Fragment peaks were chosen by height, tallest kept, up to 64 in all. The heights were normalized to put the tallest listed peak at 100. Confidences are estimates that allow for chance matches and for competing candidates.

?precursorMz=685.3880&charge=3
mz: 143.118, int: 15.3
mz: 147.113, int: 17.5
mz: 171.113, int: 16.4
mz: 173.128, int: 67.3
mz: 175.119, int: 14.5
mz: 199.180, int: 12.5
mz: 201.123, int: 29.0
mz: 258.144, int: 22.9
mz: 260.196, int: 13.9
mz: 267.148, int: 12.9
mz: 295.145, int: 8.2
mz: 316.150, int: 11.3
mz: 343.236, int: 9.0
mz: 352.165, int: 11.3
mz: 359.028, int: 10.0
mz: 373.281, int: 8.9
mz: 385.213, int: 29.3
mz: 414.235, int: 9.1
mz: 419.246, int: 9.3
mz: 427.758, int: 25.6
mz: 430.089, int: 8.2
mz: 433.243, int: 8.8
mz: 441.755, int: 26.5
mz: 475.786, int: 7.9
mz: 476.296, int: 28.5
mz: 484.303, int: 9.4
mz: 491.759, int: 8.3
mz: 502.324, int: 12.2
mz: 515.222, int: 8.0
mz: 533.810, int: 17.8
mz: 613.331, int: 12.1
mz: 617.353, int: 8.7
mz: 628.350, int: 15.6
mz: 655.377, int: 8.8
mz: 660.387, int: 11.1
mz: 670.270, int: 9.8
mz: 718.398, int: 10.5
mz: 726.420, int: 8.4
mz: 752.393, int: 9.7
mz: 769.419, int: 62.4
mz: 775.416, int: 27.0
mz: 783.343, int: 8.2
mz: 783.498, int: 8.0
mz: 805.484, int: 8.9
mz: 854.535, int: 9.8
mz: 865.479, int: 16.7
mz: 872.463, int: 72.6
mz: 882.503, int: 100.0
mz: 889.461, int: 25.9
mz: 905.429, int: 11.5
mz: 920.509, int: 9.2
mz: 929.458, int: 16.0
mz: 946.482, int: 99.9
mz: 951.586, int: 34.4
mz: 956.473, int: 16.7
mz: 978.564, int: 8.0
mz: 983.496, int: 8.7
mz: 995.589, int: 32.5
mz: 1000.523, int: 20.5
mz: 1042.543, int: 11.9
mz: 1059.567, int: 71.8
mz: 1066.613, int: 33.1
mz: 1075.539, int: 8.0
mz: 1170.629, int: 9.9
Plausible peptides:
1) LGVKQENLIIGNGTDEILK | confident
Mods: none; Precursor mass error: +0.1 ppm; Matched intensity: 50%; Backbone bonds with an ion: 14 of 18; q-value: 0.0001; Measured neutral mass: 2053.142 Da; Residues whose order the peaks leave open: L1-G2, V3-E6
Assigned peaks: 143.118 (a2), 147.113 (y1), 171.113 (b2), 260.196 (y2), 373.281 (y3), 385.213 (b7^2), 433.243 (b8-NH3^2), 441.755 (b8^2), 502.324 (y4), 617.353 (y5), 655.377 (b6), 718.398 (y6), 752.393 (b7-NH3), 769.419 (b7), 775.416 (y7), 865.479 (b8-NH3), 882.503 (b8), 889.461 (y8), 929.458 (y9-NH3), 946.482 (y9), 978.564 (b9-NH3), 995.589 (b9), 1042.543 (y10-NH3), 1059.567 (y10)

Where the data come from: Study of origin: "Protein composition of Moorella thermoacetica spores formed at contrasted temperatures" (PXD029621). Biological source: Moorella thermoacetica ATCC 39073. Recorded for this sample: strain: ATCC 39073; material: spores; treatment: sporulation at 55 °C; medium: meat liver agar; extract: total spore protein extract. Digestion: trypsin. The measurements used Exactive Plus as the mass spectrometer and HCD for fragmentation.